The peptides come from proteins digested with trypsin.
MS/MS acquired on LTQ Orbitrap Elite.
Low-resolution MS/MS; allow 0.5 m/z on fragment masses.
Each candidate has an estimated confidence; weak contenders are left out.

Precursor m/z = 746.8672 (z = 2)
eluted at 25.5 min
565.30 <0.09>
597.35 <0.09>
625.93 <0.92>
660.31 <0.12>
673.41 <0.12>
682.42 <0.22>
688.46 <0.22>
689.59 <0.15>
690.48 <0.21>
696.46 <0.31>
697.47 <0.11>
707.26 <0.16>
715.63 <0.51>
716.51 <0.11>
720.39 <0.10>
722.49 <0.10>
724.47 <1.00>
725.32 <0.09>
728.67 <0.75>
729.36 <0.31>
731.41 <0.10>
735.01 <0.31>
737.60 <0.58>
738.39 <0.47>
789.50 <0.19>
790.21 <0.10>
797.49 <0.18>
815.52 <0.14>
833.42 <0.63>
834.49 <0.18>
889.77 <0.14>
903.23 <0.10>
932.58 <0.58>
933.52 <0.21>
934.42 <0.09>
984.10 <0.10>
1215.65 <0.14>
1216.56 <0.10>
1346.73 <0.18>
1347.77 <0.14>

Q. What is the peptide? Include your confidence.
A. LEGNFVHSTMVMK
Chance of being right: 0.99

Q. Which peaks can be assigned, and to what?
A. 696.46 y(6) | 833.42 y(7) | 932.58 y(8) | 597.35 y(10)²⁺ | 625.93 y(11)²⁺ | 690.48 y(12)²⁺ | 660.31 b(6) | 797.49 b(7) | 1215.65 b(11) | 1346.73 b(12) | 815.52 y(7)-H2O | 737.60 prec-H2O²⁺ | 697.47 y(6) iso1 | 834.49 y(7) iso1 | 933.52 y(8) iso1 | 1216.56 b(11) iso1 | 1347.77 b(12) iso1

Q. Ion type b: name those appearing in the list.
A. b6, b7, b11 and b12.

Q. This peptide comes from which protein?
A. RNA editing complex protein MP63 (Tb10.6k15.2310, Q38AE3), residues 164 to 176.

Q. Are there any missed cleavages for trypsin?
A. None were missed.

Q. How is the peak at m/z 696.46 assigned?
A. The ion y(6) gives the peak at m/z 696.46; it corresponds to the last 6 residues (STMVMK), charge 1+.